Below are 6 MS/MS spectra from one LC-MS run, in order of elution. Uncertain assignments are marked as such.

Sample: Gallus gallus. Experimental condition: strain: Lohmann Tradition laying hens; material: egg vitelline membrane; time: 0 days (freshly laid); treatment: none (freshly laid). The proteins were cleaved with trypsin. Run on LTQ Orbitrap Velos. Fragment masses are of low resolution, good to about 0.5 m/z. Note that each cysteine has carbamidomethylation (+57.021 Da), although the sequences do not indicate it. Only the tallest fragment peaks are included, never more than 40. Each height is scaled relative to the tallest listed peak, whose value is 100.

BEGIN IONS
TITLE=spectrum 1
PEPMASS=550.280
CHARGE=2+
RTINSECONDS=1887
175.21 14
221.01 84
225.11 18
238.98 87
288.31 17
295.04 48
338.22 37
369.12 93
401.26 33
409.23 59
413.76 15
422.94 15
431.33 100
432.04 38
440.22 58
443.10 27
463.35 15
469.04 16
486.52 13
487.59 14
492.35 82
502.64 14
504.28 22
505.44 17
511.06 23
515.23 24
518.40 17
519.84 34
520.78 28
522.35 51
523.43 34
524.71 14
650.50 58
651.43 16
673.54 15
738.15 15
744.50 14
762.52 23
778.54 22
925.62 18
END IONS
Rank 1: GYTQQLAYR [secure]
Peak labels: 175.21 (y1), 338.22 (y2), 409.23 (y3), 522.35 (y4), 650.50 (y5), 778.54 (y6), 440.22 (y7^2+), 221.01 (b2), 762.52 (b7), 925.62 (b8), 673.54 (b6-H2O), 744.50 (b7-H2O), 651.43 (y5 isotope)

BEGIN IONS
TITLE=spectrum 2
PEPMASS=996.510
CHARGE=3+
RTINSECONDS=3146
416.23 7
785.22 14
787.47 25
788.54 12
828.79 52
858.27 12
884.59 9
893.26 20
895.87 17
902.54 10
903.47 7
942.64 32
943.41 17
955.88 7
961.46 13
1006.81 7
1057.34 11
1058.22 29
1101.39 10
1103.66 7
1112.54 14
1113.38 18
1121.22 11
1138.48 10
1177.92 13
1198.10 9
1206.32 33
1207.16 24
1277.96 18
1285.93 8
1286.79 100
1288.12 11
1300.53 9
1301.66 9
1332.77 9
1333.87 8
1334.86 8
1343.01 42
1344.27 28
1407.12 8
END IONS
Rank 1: unknown

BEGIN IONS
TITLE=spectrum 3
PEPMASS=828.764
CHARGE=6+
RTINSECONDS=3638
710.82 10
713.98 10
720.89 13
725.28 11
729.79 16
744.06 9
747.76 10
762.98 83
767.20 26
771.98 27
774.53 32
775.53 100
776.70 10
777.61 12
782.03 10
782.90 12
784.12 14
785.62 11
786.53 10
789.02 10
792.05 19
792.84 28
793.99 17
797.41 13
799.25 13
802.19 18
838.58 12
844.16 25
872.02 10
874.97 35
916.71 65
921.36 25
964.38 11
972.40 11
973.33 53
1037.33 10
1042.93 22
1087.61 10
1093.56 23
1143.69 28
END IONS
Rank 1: unknown

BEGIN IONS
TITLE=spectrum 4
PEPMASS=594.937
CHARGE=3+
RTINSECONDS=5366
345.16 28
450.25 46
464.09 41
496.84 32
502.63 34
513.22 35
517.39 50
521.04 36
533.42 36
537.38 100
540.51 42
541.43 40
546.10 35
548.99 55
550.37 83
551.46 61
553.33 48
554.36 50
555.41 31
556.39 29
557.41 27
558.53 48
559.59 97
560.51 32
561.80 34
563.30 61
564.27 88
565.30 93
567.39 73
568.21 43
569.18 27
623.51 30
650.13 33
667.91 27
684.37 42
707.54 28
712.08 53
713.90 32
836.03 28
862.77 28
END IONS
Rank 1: unidentified

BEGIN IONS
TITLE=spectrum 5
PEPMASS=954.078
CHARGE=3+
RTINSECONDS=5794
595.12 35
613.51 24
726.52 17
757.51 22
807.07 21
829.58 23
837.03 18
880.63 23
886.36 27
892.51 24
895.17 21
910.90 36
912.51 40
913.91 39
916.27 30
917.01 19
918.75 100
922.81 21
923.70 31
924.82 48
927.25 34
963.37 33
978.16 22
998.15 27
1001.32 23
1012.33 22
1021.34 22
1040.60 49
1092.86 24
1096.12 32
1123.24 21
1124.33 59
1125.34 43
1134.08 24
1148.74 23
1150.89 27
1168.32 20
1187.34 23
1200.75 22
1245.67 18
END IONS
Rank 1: CM[Oxidation]YDTCNAEKSEVALCSVLSTYSR [outside chance]
Peak labels: 613.51 (y5), 726.52 (y6), 912.51 (y8), 1124.33 (b19^2+), 1168.32 (b20^2+)

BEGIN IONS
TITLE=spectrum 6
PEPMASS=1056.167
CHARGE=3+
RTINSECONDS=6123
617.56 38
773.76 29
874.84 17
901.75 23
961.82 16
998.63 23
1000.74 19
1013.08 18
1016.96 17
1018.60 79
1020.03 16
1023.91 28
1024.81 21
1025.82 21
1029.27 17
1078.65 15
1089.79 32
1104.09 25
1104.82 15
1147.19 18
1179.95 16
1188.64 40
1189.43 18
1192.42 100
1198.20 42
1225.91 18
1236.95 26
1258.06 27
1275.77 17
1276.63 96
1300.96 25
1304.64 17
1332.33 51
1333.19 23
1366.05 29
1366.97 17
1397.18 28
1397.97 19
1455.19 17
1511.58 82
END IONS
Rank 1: ISQAVHGAFM[Oxidation]ELSEDGIEM[Oxidation]AGSTGVIEDIK [probable]
Peak labels: 617.56 (y5), 773.76 (y7), 874.84 (y8), 961.82 (y9), 1018.60 (y10), 1089.79 (y11), 1236.95 (y12), 1366.05 (y13), 1300.96 (b12), 901.75 (b17^2+), 1147.19 (b22^2+), 1275.77 (b25^2+), 1332.33 (b26^2+), 1000.74 (y10-H2O), 1366.97 (y13 isotope)